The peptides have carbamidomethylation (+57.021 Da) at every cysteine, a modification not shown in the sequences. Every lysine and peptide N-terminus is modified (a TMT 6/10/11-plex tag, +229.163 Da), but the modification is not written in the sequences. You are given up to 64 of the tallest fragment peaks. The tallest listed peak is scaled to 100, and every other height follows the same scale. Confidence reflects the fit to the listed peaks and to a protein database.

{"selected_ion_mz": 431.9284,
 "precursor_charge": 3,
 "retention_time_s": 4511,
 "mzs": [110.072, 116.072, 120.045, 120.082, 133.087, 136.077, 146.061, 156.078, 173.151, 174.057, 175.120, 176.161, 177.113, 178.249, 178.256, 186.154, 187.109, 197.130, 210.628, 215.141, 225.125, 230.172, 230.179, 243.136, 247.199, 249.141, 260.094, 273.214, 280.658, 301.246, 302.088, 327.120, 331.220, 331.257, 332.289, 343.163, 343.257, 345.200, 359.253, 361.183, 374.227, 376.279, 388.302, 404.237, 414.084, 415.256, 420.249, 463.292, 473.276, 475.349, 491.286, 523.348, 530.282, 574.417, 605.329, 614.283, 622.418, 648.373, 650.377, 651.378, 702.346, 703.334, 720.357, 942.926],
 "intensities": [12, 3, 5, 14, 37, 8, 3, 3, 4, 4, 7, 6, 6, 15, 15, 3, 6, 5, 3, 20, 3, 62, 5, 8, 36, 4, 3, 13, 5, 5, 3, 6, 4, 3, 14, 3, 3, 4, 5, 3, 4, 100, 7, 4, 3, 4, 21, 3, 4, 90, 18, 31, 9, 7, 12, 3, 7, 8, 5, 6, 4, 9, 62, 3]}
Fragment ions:
- 376.279: y1
- 475.349: y2
- 574.417: y3
- 420.249: b1
- 491.286: b2
- 605.329: b3
- 720.357: b4
- 359.253: y1-NH3
- 473.276: b2-H2O
- 702.346: b4-H2O
- 703.334: b4-NH3
- 463.292: a2
- 230.172: cleaved tag
Ranking:
* W[Trp->Kynurenin]ANDVVK (fairly confident)
Molecular formula: C53[13C]8H98N12[15N]2O16; Precursor error: +10.8 ppm; Bond coverage: 6 of 6; Organism: Desulfitobacterium hafniense; Precursor neutral mass: 1292.763 Da; Residues the ladder does not order: none

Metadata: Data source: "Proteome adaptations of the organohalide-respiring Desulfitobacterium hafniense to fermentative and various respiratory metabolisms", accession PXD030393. Sample: Desulfitobacterium hafniense DCB-2. The protein sample was treated with trypsin for digestion. Fragmentation was carried out by HCD, with Orbitrap Fusion Lumos as the instrument.